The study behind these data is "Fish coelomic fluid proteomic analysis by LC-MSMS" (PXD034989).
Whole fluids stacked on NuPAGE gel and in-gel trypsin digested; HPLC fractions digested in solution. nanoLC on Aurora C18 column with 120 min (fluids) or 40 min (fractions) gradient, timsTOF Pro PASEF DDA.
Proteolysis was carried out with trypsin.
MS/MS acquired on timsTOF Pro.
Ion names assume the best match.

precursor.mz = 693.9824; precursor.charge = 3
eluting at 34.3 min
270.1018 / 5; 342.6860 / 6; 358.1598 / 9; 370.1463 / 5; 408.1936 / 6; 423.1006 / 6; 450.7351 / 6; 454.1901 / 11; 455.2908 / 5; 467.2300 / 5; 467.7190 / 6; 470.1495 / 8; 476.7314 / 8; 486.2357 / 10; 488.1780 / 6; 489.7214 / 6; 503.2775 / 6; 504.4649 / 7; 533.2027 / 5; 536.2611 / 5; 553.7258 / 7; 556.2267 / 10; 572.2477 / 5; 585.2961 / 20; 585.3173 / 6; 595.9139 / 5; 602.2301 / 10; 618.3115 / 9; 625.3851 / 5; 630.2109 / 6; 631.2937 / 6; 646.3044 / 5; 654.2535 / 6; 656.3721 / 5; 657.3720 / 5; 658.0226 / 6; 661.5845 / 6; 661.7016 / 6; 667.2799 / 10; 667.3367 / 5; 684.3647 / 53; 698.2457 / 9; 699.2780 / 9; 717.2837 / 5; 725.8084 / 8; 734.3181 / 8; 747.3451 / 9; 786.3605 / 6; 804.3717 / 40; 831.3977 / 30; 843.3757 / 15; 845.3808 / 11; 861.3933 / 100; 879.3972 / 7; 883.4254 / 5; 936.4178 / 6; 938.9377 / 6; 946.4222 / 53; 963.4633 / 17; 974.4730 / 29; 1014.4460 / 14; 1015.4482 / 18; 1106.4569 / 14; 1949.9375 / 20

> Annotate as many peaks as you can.
342.69 (b7++) | 358.16 (internal DEI) | 423.10 (internal M[Oxidation]DC[Carbamidomethyl]) | 503.28 (y4+) | 553.73 (b10++) | 585.30 (b6+) | 618.31 (y5+) | 656.37 (a7+) | 667.34 (b7-NH3+) | 684.36 (b7+) | 747.35 (y6+) | 786.36 (y7-H2O+) | 804.37 (y7+) | 831.40 (b8+) | 843.38 (y8-H2O+) | 861.39 (y8+) | 946.42 (b9+) | 974.47 (y9+) | 1106.46 (b10+)

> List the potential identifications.
1. KAVNDGVM[Oxidation]DC[Carbamidomethyl]LGGEDEINK: 99%

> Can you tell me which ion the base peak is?
The ion observed at m/z 861.3933 is y8+. It represents the last 8 residues (GGEDEINK), charge 1+.

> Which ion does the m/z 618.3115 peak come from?
m/z 618.3115 represents y5+, namely the last 5 residues (DEINK), charge 1+.

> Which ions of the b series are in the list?
b6, b7, b8, b9 and b10.

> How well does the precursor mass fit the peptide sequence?
The m/z should be 693.9822 in theory, so the error is +0.2 ppm.